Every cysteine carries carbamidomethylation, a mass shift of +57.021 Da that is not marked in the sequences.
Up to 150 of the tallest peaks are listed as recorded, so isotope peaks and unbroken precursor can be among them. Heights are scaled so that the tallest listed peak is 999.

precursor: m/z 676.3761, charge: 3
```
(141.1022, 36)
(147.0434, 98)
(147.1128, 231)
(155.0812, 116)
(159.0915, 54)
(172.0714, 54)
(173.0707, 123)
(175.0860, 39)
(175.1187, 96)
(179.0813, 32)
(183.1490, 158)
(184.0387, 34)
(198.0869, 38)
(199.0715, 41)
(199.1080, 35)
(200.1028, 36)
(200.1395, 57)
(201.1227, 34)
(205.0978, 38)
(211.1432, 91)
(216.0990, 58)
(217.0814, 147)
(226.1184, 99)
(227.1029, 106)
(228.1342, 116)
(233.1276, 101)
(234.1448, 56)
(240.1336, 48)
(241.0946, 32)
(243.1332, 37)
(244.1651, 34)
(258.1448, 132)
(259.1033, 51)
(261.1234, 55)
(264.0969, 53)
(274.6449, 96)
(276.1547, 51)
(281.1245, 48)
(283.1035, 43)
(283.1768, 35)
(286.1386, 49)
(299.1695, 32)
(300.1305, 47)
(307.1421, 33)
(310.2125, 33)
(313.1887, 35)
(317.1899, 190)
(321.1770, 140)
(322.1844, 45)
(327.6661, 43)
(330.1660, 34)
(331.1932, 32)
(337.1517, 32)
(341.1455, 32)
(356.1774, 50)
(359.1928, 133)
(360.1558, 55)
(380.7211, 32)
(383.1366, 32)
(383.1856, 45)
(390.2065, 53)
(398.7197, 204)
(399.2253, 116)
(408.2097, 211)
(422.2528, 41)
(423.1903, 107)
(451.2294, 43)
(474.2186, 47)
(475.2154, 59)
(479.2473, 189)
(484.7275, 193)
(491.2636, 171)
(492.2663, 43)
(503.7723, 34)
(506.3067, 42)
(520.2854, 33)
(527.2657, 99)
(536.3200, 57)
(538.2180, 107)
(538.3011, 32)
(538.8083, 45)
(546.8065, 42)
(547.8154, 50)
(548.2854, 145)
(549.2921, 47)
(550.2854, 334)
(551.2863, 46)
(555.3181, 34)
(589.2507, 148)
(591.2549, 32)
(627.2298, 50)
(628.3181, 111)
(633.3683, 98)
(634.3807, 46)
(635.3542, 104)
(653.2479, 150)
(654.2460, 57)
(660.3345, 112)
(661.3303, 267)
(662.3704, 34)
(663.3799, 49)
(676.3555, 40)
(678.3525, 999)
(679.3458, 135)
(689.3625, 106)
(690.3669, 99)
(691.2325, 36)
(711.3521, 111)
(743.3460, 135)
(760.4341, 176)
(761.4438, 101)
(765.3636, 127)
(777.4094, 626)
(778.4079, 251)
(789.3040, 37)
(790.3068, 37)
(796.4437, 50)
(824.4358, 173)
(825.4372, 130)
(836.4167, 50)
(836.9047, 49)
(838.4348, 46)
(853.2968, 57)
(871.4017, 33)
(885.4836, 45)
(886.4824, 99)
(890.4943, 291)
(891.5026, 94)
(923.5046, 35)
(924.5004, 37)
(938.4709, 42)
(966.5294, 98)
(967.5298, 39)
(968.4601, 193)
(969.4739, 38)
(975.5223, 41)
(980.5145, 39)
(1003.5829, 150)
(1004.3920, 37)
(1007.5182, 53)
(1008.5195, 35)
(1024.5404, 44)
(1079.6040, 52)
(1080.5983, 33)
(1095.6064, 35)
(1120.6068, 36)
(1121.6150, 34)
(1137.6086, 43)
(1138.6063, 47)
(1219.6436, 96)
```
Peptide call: [Carbamyl]-KKPAGPSVSELIVQAASSSK
Posterior probability: 99%
Modifications: carbamylation on the N-terminus | Chemical formula: C87H151N25O30 | Monoisotopic mass: 2026.1059 Da | Precursor error: +0.3 ppm | Share of listed intensity explained: 25% | Species: Homo sapiens | Precursor neutral mass: 2026.106 Da | Stretches of unproven order: K1-V8, S9-E10, V13-Q14
Peak identities: 147.1128 -> y1; 226.1184 -> PAG internal; 234.1448 -> y2; 283.1768 -> b2-NH3; 299.1695 -> VQA internal; 321.1770 -> y3; 330.1660 -> SEL internal; 408.2097 -> y4; 479.2473 -> y5; 503.7723 -> b10-H2O²⁺; 550.2854 -> y6; 551.2863 -> y6 isotope; 660.3345 -> y7-H2O; 777.4094 -> y8; 778.4079 -> y8 isotope; 890.4943 -> y9; 891.5026 -> y9 isotope; 1003.5829 -> y10; 1007.5182 -> b10-NH3; 1008.5195 -> b10-NH3 isotope; 1024.5404 -> b10; 1120.6068 -> b11-NH3; 1121.6150 -> b11-NH3 isotope; 1219.6436 -> y12

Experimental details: Sample organism: Homo sapiens. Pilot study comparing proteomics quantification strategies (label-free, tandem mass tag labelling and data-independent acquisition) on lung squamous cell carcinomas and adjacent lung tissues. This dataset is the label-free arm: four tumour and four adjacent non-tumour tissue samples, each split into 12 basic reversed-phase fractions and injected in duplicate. Enzyme used for proteolysis: trypsin. How were the ions fragmented? By HCD.